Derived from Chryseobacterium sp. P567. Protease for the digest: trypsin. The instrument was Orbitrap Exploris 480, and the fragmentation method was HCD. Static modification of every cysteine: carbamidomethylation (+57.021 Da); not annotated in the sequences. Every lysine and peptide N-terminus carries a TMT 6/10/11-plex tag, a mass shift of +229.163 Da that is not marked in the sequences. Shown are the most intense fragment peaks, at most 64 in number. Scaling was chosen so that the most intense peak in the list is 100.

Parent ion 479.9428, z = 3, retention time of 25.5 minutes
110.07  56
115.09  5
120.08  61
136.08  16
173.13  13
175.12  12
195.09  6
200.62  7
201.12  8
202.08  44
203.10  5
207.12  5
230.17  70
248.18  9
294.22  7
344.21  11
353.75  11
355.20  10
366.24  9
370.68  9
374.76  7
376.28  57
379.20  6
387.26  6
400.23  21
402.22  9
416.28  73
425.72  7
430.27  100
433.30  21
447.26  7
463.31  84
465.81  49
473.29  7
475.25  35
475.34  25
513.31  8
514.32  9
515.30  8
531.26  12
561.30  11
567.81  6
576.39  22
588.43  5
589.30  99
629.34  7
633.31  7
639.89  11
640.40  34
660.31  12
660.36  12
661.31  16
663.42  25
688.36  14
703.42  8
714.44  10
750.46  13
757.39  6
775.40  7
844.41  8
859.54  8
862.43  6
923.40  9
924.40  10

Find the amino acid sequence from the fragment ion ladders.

Precursor record: m/z 479.9428 | charge 3+ | neutral mass 1436.807 Da.

y-ion ladder, read starting at the C-terminus, from H2O plus a proton (19.018):
y1 376.28: +357.26 = K(+229.16)
y2 463.31: +87.03 = S
y3 576.39: +113.08 = L/I
y4 663.42: +87.03 = S
y5 750.46: +87.04 = S
Remaining mass between the last y ion and MH+: 687.35 = an unassigned stretch

b series, reading in from the N-terminus, initial value a proton (1.007):
b(n) 344.21: +343.20 = perhaps N, or G + G, after taking off the terminal +229.16
b(n) 475.25: +131.04 = M
b(n) 589.30: +114.05 = N
b(n) 688.36: +99.06 = V
b(n) 775.40: +87.04 = S
b(n) 862.43: +87.03 = S
MH+ less water exceeds the last b ion by 557.37, corresponding to an unassigned stretch

Reading, N- to C-terminus: [343.20]MNVSSLSK (unresolved stretches are given as masses). L = Leu or Ile.

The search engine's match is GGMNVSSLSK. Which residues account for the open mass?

Gap 343.20 -> [TMT6plex]-GG (343.206)
Whole peptide: calculated 1436.806 Da, measured 1436.807.

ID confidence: firm, 99%
Marked peaks: y1 (376.28) | y2 (463.31) | y3 (576.39) | y4 (663.42) | y5 (750.46) | b2 (344.21) | b3 (475.25) | b4 (589.30) | b5 (688.36) | b6 (775.40) | b7 (862.43) | y9-NH3 2+ (567.81) | b6-H2O (757.39) | b7-H2O (844.41) | a3 (447.26) | a4 (561.30) | whole tag (230.17)